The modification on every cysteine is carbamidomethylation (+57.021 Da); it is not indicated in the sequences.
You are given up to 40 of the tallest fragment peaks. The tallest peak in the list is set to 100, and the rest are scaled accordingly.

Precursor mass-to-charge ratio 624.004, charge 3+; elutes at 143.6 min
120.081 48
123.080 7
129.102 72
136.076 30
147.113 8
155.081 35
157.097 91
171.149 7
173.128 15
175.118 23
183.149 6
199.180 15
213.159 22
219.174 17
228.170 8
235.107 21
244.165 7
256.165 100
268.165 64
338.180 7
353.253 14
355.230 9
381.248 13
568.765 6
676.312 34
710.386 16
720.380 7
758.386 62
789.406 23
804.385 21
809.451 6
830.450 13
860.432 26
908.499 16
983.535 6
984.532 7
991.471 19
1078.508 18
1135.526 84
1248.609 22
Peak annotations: y1 +R (175.118); y2 +Y (338.180); y5 +SNH (676.312); y6 +L (789.406); y7 +A (860.432); y8 +M (991.471); y9 +S (1078.508); y10 +G (1135.526); y11 +L (1248.609); y14²⁺ +PGL (758.386); b1 +(+43.01)-L (157.097); b2 +V (256.165); b3 +V (355.230); a1 (129.102); a2 (228.170); internal PG (155.081); internal PGL (268.165); internal PGLL (381.248); immonium Y (136.076)
First choice: (+43.01)-LVVPGLLGSMALSNHYR
Conf.: firm
Mods: carbamylation on the N-terminus | Theoretical neutral mass: 1868.9931 Da | From protein: F-box only protein 3 (FBXO3, Q9UK99) | Organism: Homo sapiens | Residues the ladder does not order: P4-L6, S13-H15

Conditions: Sample: Homo sapiens. Experimental condition: run type: fraction series; strain: HEK293; material: cells; dose: 1 mg peptide; fraction: 06. Cleaved with trypsin. The experiment used HCD for fragmentation.